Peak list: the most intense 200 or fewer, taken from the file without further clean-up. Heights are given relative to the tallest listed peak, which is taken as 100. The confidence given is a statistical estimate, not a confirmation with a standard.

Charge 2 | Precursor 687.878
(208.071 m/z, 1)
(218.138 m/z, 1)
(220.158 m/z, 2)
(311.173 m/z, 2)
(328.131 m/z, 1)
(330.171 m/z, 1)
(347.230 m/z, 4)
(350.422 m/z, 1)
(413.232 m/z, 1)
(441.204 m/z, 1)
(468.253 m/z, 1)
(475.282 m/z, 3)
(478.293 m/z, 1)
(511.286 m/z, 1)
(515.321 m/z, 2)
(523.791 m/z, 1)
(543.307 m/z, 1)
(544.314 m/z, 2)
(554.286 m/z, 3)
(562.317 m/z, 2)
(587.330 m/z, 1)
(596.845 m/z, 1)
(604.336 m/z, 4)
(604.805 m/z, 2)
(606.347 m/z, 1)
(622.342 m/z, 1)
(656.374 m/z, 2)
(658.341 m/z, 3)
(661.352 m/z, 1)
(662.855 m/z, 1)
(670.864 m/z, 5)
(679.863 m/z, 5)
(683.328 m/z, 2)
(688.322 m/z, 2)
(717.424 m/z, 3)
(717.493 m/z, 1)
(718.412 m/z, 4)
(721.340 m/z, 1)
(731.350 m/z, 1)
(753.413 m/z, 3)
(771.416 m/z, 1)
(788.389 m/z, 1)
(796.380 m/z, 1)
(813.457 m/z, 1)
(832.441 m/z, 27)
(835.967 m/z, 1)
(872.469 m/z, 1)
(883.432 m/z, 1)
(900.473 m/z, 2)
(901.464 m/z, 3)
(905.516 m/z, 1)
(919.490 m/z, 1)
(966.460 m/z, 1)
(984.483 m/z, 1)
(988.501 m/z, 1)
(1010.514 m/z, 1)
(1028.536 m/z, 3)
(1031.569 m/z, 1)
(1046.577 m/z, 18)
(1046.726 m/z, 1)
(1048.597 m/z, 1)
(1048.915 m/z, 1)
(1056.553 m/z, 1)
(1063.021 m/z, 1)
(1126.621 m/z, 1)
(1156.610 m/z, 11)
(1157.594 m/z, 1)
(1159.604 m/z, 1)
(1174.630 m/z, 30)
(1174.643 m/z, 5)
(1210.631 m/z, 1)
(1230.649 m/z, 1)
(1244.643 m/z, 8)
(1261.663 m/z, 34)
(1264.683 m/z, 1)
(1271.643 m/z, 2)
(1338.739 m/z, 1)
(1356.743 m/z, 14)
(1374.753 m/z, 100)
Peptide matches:
- ISQK[+86.0368]DIEQSIK 90%
Mods: hydroxyisobutyrylation on K4; Calculated monoisotopic mass: 1373.7402 Da; Share of listed intensity explained: 75%; Bond coverage: 8 of 10; Protein: Annexin A4 (Anxa4, P97429); Location: 215-225; Measured neutral mass: 1373.741 Da; Residues the ladder does not order: S9-K11
Fragment annotation: b3-H2O (311.173), y3 (347.230), y4 (475.282), a4 (515.321), y8++ (523.791), b4 (543.307), y5 (604.336), y10-H2O++ (622.342), b5 (658.341), y6 (717.424), b6-H2O (753.413), b6 (771.416), y7 (832.441), a7 (872.469), b7-NH3 (883.432), b7 (900.473), b8-H2O (1010.514), b8 (1028.536), y8 (1046.577), y9-H2O (1156.610), y9-NH3 (1157.594), y9 (1174.630), b10-H2O (1210.631), y10-NH3 (1244.643), y10 (1261.663), prec (1374.753)

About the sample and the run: Taxon: Mus musculus. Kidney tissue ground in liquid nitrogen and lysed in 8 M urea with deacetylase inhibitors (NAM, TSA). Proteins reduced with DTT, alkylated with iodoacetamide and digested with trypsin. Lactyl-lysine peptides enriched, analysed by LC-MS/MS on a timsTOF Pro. The sample: material: kidney. Protease used: trypsin. The measurements were made on timsTOF Pro. Where isotope peaks gave a fragment's charge, it was converted to its singly charged m/z.